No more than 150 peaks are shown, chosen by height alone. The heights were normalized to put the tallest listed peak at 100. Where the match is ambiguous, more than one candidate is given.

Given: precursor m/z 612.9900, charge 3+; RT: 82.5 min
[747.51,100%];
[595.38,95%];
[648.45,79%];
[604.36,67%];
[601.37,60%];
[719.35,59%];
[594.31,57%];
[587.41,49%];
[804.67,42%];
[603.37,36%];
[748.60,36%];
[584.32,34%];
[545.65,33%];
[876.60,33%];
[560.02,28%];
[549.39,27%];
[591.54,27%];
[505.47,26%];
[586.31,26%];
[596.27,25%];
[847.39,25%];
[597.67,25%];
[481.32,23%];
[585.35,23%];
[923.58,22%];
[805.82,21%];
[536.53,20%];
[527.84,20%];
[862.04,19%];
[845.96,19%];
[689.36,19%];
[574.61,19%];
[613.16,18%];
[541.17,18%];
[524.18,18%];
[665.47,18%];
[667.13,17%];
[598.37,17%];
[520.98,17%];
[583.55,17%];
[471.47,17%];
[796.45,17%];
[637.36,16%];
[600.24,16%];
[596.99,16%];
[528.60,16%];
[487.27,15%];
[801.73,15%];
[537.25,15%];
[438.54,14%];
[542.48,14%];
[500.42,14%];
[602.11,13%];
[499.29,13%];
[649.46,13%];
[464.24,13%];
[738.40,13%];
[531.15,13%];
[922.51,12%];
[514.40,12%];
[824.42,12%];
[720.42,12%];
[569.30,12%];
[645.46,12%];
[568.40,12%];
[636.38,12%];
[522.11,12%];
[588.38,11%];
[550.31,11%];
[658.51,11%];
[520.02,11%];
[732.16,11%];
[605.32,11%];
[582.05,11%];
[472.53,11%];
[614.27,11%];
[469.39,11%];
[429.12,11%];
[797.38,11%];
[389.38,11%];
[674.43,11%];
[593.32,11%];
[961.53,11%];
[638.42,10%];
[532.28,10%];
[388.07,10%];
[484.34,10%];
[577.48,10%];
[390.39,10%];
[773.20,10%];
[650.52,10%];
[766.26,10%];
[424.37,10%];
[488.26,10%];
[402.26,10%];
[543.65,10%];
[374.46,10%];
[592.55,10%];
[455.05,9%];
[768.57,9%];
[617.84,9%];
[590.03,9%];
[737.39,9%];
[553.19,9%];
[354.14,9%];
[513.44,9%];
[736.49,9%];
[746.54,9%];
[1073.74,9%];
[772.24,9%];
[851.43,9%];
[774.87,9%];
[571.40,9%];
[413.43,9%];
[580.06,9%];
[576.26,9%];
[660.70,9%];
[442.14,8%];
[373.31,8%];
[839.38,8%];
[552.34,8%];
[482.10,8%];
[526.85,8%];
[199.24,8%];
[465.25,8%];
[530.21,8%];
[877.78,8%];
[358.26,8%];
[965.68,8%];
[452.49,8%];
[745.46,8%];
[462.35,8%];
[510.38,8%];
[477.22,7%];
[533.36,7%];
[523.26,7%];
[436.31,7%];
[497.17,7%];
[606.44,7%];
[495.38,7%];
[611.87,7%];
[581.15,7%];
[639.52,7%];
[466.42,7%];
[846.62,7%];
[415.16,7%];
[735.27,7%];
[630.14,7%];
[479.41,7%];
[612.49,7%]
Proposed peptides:
1) [+43.0058]-AIHAIVVENQDVDTAAK 65%
Observed mass: 1835.948 Da
Fragment matches:
- y6, 604.36
- y7, 719.35
- y8, 847.39
- y8++, 424.37
- y9, 961.53
- y9++, 481.32
- y10++, 545.65
- y11++, 595.38
- y16++, 862.04
- b4, 436.31
- b5, 549.39
- b6, 648.45
- b7, 747.51
- b7++, 374.46
- b8, 876.60
- b10++, 560.02
- b12++, 667.13
- b16++, 845.96
- y4-NH3, 373.31
- y6-NH3, 587.41
- b5 M+1, 550.31
- y6-NH3 M+1, 588.38
- y6 M+1, 605.32
- b6 M+1, 649.46
- y7 M+1, 720.42
- b7 M+1, 748.60
- b8 M+1, 877.78

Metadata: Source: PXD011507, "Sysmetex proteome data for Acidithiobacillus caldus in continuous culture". Taxonomy: Acidithiobacillus caldus. Cleaved with trypsin. The measurements used LTQ Orbitrap Elite as the mass spectrometer and CID for fragmentation. Expect fragment mass errors of up to 0.5 m/z.